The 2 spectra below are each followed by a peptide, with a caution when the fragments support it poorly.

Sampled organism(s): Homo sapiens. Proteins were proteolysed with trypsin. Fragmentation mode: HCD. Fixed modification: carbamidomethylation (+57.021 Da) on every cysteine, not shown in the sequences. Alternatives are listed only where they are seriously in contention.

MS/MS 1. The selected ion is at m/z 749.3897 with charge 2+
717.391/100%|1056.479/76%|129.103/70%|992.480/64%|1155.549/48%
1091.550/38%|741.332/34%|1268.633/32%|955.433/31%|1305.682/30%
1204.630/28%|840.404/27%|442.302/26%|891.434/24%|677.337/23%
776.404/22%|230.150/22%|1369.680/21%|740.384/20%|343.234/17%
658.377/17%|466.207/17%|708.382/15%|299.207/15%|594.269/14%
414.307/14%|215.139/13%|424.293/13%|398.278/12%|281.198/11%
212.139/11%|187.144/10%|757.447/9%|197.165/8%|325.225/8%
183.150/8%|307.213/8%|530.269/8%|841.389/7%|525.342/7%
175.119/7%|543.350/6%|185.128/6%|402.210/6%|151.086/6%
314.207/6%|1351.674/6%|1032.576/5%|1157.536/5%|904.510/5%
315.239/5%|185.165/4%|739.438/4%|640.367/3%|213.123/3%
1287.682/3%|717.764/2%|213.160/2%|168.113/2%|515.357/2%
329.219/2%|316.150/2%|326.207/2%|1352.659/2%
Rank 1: KTIVTDVFQGSM[Oxidation]R, confident, 99%
Cleavages seen: 10 of 12 | Protein's organism: Homo sapiens | Observed mass: 1496.765 Da
Explained peaks: 175.119 (y1) | 185.165 (int. IV-CO) | 187.144 (int. TI-CO) | 212.139 (b2-H2O) | 213.123 (b2-NH3) | 213.160 (int. IV) | 215.139 (int. TI) | 230.150 (b2) | 314.207 (int. TIV) | 315.239 (a3) | 316.150 (int. VTD) | 325.225 (b3-H2O) | 326.207 (b3-NH3) | 343.234 (b3) | 402.210 (y4-CH4SO) | 414.307 (a4) | 424.293 (b4-H2O) | 442.302 (b4) | 466.207 (y4) | 515.357 (a5) | 525.342 (b5-H2O) | 530.269 (y5-CH4SO) | 543.350 (b5) | 594.269 (y5) | 640.367 (b6-H2O) | 658.377 (b6) | 677.337 (y6-CH4SO) | 717.391 (prec-CH4SO++) | 739.438 (b7-H2O) | 740.384 (prec-H2O++) | 741.332 (y6) | 757.447 (b7) | 776.404 (y7-CH4SO) | 840.404 (y7) | 891.434 (y8-CH4SO) | 904.510 (b8) | 955.433 (y8) | 992.480 (y9-CH4SO) | 1032.576 (b9) | 1056.479 (y9) | 1091.550 (y10-CH4SO) | 1155.549 (y10) | 1204.630 (y11-CH4SO) | 1268.633 (y11) | 1305.682 (y12-CH4SO) | 1351.674 (y12-H2O) | 1352.659 (y12-NH3) | 1369.680 (y12)

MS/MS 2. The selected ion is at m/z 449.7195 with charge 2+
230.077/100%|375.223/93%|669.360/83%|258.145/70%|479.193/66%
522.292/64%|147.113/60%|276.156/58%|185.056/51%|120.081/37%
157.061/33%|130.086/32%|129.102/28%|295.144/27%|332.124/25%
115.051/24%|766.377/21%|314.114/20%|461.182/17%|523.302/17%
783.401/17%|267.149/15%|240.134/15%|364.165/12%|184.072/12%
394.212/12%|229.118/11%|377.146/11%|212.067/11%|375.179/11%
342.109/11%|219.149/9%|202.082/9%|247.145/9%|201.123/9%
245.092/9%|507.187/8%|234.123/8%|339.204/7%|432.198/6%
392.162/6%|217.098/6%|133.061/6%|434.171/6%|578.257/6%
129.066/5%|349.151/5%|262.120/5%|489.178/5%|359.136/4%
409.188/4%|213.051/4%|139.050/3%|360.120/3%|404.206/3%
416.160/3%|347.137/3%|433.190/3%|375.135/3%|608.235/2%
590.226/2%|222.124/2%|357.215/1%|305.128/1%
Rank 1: N[Deamidated]NFFVEK, leaning, 80%; alternatively NN[Deamidated]FFVEK, doubtful, 20%
Protein's organism: Homo sapiens | Observed mass: 897.424 Da
Explained peaks under the best match: 120.081 (imm F) | 129.102 (y1-H2O) | 130.086 (y1-NH3) | 147.113 (y1) | 201.123 (int. VE-CO) | 202.082 (a2) | 212.067 (b2-H2O) | 213.051 (b2-NH3) | 219.149 (int. FV-CO) | 229.118 (int. VE) | 230.077 (b2) | 234.123 (int. NF-CO) | 247.145 (int. FV) | 258.145 (y2-H2O) | 262.120 (int. NF) | 267.149 (int. FF-CO) | 276.156 (y2) | 295.144 (int. FF) | 349.151 (a3) | 357.215 (y3-H2O) | 359.136 (b3-H2O) | 360.120 (b3-NH3) | 375.223 (y3) | 377.146 (b3) | 394.212 (int. FFV) | 409.188 (int. NFF) | 507.187 (b4-NH3) | 522.292 (y4) | 669.360 (y5) | 766.377 (y6-NH3) | 783.401 (y6)